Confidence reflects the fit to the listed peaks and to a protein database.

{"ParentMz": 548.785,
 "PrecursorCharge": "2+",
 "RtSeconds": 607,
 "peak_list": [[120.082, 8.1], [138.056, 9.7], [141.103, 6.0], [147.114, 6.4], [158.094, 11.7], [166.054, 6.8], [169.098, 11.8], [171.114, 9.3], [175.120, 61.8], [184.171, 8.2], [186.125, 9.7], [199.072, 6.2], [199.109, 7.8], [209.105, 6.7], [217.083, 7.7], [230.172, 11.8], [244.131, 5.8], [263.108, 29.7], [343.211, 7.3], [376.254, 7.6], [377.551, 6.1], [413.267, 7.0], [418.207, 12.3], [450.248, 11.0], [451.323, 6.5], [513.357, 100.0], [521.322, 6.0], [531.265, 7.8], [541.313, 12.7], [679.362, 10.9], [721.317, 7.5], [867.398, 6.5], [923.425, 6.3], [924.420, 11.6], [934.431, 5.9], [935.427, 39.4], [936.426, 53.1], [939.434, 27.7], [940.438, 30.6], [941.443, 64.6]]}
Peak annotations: 175.120 y1 +R | 418.207 y3 +NE | 721.317 y6 +SSE | 376.254 b1 +[TMTpro]-A | 679.362 b4 +SSE | 158.094 y1-NH3
Possible identities:
1. [TMTpro]-ASSENER [medium, 80%]
2. another sequence or form [very low, 20%]
Precursor neutral mass: 1095.555 Da

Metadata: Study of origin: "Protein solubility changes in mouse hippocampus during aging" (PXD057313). The sample originates from Mus musculus. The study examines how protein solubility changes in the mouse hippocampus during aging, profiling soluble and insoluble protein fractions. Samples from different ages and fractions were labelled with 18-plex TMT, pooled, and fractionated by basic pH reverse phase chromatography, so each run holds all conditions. Sample details: run type: fraction series; material: hippocampus; fraction: 12. The sample was digested using trypsin. MS2 spectra: HCD, acquired on Orbitrap Exploris 480.